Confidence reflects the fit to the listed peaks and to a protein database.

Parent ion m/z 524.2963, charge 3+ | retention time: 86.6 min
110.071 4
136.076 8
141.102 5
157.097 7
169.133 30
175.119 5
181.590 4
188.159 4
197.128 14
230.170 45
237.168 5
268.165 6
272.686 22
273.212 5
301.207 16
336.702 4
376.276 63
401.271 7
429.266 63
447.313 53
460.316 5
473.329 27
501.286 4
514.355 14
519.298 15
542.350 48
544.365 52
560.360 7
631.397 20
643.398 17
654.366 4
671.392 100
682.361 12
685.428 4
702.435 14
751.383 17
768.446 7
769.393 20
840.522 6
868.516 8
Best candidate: [TMT6plex]-STTYSLESPK[TMT6plex] (confidence 0.99)
Modifications: a TMT 6/10/11-plex tag on the N-terminus and a TMT 6/10/11-plex tag on K10; Molecular formula: C64[13C]8H117N13[15N]2O23; Mass error: +0.9 ppm; Intensity explained: 49%; Backbone bonds with an ion: 6 of 9; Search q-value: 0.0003; Measured neutral mass: 1569.867 Da; Residues the ladder does not order: S1-T3, L6-E7
Assignments: 136.08 -> immonium Y | 230.17 -> intact tag | 237.17 -> y2++ | 376.28 -> y1 | 473.33 -> y2 | 501.29 -> b3-H2O | 519.30 -> b3 | 542.35 -> y3-H2O | 560.36 -> y3 | 654.37 -> a4 | 671.39 -> y4-H2O | 682.36 -> b4 | 751.38 -> b5-H2O | 769.39 -> b5
Further peaks fit a co-eluting peptide: [TMT6plex]-AQLEPVASPAK[TMT6plex] (3+, m/z 523.65): 429.27 -> b2 | 447.31 -> y2 | 544.37 -> y3 | 631.40 -> y4 | 702.44 -> y5 | 768.45 -> b5

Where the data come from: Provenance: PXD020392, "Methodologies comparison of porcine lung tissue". Sample origin: Sus scrofa domesticus. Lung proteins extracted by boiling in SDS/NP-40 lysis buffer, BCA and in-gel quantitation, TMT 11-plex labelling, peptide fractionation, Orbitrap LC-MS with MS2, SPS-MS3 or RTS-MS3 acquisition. Sample conditions: material: lung tissue; tmt mix: control and hydrogen sulfide inhalation lung samples; fraction: fraction 4. Digestion enzyme: trypsin. The measurements used Orbitrap Fusion Lumos as the mass spectrometer and HCD for fragmentation.